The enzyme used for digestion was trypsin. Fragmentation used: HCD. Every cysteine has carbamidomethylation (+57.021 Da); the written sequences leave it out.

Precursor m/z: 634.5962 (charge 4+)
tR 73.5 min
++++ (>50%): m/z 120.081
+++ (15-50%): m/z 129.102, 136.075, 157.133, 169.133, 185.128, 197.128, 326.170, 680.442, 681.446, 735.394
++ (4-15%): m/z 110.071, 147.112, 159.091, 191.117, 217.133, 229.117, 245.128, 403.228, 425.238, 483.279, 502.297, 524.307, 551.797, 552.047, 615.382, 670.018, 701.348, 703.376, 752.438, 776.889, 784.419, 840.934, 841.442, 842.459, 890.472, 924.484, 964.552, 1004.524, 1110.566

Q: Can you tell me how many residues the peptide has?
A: The peptide has 22 residues.

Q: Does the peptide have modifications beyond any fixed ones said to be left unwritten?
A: No, there is none to report.

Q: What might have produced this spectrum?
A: LAFPVEVVKLEEAWGDHLVQQK
Match confidence: firm, 99%

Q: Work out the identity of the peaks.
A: 110.071 immonium H, 120.081 immonium F, 129.102 y1-18, 147.112 y1, 157.133 a2, 159.091 immonium W, 169.133 PV-28 internal, 185.128 b2, 197.128 PV internal, 217.133 FP-28 internal, 229.117 VE internal, 245.128 FP internal, 326.170 PVE internal, 403.228 y3, 425.238 PVEV internal, 502.297 y4, 524.307 PVEVV internal, 551.797 y19^4, 552.047 y19^4 iso1, 615.382 y5, 670.018 y17^3, 735.394 y19^3, 752.438 y6, 776.889 y13^2, 784.419 y20^3, 840.934 y14^2, 841.442 y14^2 iso1, 890.472 y15^2, 924.484 y8, 1004.524 y17^2, 1110.566 y9